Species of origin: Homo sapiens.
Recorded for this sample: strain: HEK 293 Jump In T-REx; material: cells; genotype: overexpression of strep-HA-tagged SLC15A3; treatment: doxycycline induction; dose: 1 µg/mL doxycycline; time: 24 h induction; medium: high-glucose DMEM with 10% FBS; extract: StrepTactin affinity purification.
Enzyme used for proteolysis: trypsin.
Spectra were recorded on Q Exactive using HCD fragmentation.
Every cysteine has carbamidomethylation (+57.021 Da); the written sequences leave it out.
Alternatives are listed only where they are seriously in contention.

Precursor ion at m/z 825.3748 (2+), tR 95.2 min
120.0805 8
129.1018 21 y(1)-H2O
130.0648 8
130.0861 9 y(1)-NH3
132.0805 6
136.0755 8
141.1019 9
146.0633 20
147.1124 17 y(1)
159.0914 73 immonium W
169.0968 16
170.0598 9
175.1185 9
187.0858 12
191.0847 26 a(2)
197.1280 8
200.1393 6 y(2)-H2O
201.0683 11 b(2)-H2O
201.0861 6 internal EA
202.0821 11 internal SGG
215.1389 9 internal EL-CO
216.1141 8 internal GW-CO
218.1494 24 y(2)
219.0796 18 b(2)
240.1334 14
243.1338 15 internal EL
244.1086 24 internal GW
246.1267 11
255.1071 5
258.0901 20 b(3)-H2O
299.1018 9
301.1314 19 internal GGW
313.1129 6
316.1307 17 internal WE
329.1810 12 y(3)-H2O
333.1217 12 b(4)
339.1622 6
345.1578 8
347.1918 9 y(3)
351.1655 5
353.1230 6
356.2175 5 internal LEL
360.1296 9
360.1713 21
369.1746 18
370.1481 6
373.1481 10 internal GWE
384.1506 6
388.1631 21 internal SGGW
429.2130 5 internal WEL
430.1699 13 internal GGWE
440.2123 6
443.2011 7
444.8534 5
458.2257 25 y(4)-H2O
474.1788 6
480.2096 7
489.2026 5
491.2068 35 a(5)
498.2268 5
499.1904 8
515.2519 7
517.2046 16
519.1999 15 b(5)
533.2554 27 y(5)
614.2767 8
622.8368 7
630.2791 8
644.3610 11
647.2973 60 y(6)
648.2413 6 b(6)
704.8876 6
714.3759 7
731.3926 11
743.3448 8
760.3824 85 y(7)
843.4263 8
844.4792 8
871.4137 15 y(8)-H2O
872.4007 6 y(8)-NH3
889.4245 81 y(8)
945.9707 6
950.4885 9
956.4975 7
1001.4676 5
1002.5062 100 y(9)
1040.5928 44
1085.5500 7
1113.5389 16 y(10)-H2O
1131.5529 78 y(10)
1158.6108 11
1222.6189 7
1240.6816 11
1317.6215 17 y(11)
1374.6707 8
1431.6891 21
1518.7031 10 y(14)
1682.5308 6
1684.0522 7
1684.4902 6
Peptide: MSGGWELELNGT[+27.9949]EAK, probability 90%
Chemical formula: C70H108N18O26S | Theoretical neutral mass: 1648.7403 Da | Precursor mass error: -3.2 ppm | Bonds covered: 12 of 14 | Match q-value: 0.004 | From protein: Complement component 1 Q subcomponent-binding protein, mitochondrial (C1QBP, Q07021) | Protein positions: 105-119 | Species: Homo sapiens | Measured neutral mass: 1648.735 Da | Order taken from the database: G11-T12